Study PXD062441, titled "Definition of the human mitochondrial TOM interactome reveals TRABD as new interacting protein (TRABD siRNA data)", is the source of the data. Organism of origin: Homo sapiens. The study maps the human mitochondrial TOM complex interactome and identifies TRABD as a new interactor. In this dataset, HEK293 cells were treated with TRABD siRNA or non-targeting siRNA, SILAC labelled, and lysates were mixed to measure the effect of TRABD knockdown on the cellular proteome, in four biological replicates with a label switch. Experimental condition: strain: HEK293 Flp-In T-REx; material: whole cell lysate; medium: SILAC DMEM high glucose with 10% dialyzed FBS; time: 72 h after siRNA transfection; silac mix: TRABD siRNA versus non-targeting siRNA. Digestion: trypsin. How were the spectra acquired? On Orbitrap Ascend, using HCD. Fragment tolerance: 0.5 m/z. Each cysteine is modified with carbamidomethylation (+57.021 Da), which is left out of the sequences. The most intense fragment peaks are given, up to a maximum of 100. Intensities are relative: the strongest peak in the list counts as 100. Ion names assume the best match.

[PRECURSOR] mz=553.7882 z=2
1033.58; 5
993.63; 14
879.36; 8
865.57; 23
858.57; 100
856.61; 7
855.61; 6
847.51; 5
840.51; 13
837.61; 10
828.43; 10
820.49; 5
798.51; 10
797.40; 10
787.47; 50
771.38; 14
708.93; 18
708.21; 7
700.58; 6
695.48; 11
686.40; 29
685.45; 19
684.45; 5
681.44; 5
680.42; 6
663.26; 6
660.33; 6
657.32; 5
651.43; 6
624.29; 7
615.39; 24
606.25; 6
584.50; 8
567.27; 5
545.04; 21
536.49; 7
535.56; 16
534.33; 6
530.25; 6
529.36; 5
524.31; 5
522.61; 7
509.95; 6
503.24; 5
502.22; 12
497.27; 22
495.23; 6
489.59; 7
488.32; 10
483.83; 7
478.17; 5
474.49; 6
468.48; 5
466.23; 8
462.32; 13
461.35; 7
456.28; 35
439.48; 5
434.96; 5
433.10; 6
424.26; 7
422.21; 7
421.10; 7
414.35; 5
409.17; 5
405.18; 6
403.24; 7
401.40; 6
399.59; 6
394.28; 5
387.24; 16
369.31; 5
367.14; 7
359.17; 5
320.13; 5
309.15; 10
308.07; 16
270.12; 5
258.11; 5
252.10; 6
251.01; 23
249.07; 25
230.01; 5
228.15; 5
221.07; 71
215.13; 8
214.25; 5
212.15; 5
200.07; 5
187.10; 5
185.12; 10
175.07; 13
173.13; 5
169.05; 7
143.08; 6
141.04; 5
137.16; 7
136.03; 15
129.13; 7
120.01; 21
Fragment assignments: {"y1 +R[+10.0083]": 185.12, "y3 +TT": 387.24, "y4 +D": 502.22, "y5 +L": 615.39, "y6 +A": 686.40, "y7 +T": 787.47, "y8 +A": 858.57, "b2 +TF": 249.07, "b3 +A": 320.13, "y3-H2O": 369.31, "y8-H2O": 840.51, "b4-H2O": 403.24, "a2": 221.07, "precursor-H2O^2": 545.04, "imm. F": 120.01}
Proposed sequence: TFATALDTTR[+10.0083] [very high, 99%]
Formula: C41[13C]6H77N9[15N]4O17
Monoisotopic mass: 1105.5643 Da
Precursor error: -2.2 ppm
Cleavages seen: 7 of 9
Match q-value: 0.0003
Taxon: Homo sapiens
Neutral mass: 1105.562 Da
Order not fixed by the main ion series: T1-F2